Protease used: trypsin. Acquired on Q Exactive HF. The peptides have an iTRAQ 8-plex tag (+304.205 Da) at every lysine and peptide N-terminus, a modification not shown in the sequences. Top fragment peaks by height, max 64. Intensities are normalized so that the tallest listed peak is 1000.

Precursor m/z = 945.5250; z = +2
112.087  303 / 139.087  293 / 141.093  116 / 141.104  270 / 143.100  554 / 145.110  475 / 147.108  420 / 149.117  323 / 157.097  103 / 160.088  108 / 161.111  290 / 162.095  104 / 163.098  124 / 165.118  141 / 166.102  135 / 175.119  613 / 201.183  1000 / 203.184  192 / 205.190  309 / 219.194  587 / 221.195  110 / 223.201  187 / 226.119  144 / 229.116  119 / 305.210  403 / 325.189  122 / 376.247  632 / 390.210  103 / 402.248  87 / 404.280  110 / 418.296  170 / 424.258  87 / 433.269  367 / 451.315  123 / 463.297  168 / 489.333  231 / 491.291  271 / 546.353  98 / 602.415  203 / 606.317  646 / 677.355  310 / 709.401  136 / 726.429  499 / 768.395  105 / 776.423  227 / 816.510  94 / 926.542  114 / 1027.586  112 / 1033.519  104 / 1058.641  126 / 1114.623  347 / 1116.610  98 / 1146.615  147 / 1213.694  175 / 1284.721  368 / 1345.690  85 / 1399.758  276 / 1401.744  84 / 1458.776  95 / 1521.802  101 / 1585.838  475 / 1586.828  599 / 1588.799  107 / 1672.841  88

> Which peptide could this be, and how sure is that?
  WDAVSTSIPQVVQR: very strong, 99%

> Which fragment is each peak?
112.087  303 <imm(R-NH3)> / 139.087  293 <unknown> / 141.093  116 <unknown> / 141.104  270 <unknown> / 143.100  554 <unknown> / 145.110  475 <unknown> / 147.108  420 <unknown> / 149.117  323 <unknown> / 157.097  103 <unknown> / 160.088  108 <unknown> / 161.111  290 <unknown> / 162.095  104 <unknown> / 163.098  124 <unknown> / 165.118  141 <unknown> / 166.102  135 <unknown> / 175.119  613 <y1> / 201.183  1000 <unknown> / 203.184  192 <unknown> / 205.190  309 <unknown> / 219.194  587 <unknown> / 221.195  110 <unknown> / 223.201  187 <unknown> / 226.119  144 <unknown> / 229.116  119 <unknown> / 305.210  403 <unknown> / 325.189  122 <int PQV> / 376.247  632 <unknown> / 390.210  103 <unknown> / 402.248  87 <y3> / 404.280  110 <unknown> / 418.296  170 <unknown> / 424.258  87 <int PQVV> / 433.269  367 <unknown> / 451.315  123 <unknown> / 463.297  168 <a1> / 489.333  231 <unknown> / 491.291  271 <b1> / 546.353  98 <unknown> / 602.415  203 <unknown> / 606.317  646 <b2> / 677.355  310 <b3> / 709.401  136 <y6-NH3> / 726.429  499 <y6> / 768.395  105 <unknown> / 776.423  227 <b4> / 816.510  94 <unknown> / 926.542  114 <y8> / 1027.586  112 <y9> / 1033.519  104 <b7-H2O> / 1058.641  126 <unknown> / 1114.623  347 <y10> / 1116.610  98 <unknown> / 1146.615  147 <b8-H2O> / 1213.694  175 <y11> / 1284.721  368 <y12> / 1345.690  85 <unknown> / 1399.758  276 <y13> / 1401.744  84 <unknown> / 1458.776  95 <unknown> / 1521.802  101 <unknown> / 1585.838  475 <unknown> / 1586.828  599 <unknown> / 1588.799  107 <unknown> / 1672.841  88 <unknown>

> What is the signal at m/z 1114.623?
The peak at m/z 1114.623 is the ion y10, which here means the last 10 residues (STSIPQVVQR), charge 1+.

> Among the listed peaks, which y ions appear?
y1, y3, y6, y8, y9, y10, y11, y12 and y13.

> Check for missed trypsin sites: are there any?
No, none.

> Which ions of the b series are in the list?
b1, b2, b3 and b4.